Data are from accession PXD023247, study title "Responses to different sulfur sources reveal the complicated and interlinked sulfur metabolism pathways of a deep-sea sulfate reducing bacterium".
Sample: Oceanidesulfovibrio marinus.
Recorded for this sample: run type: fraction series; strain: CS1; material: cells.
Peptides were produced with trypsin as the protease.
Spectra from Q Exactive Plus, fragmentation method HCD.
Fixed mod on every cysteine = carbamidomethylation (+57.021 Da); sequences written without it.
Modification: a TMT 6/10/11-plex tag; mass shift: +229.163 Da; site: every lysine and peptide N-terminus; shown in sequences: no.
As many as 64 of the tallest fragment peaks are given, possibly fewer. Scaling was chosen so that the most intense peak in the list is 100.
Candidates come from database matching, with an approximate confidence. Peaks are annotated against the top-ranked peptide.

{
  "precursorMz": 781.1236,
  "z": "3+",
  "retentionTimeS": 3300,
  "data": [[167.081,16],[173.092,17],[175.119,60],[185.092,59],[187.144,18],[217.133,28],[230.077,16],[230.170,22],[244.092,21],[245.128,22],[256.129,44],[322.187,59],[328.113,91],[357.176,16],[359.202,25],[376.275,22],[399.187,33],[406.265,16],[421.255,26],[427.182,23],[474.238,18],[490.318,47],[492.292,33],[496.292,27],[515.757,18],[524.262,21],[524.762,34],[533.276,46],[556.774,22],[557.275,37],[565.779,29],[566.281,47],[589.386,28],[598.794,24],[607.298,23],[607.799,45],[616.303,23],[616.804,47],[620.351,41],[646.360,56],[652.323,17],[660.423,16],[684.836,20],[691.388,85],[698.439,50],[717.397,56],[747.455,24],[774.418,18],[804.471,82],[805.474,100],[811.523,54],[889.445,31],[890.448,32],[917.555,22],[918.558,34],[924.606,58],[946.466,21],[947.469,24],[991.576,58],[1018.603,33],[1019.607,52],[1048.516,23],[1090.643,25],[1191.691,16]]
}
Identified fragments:
376.275 y_1
490.318 y_2
589.386 y_3
660.423 y_4
747.455 y_5
991.576 y_7
496.292 y_7++
1090.643 y_8
698.439 b_5
811.523 b_6
924.606 b_7
230.170 cleaved tag
Hits:
* VIAGQLLPDDVPFSAVNK, 99%
Modified residues: only the fixed ones; Monoisotopic mass: 2340.3459 Da; Explained intensity: 19%; Bonds covered: 10 of 17; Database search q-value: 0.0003; Protein's organism: Oceanidesulfovibrio marinus; Neutral mass: 2340.349 Da; Residues whose order the peaks leave open: V1-Q5, P8-D10, P12-F13
Further peaks fit a co-eluting peptide: TSDIAGDGTTTATILAQAVFR/3 at m/z 780.09, with y_1 175.119, y_2 322.187, y_3 421.255, y_4 492.292, b_3 533.276, y_5 620.351, b_4 646.360, y_6 691.388, b_5 717.397, b_6 774.418, y_7 804.471, b_7 889.445, y_8 917.555, b_8 946.466, y_9 1018.603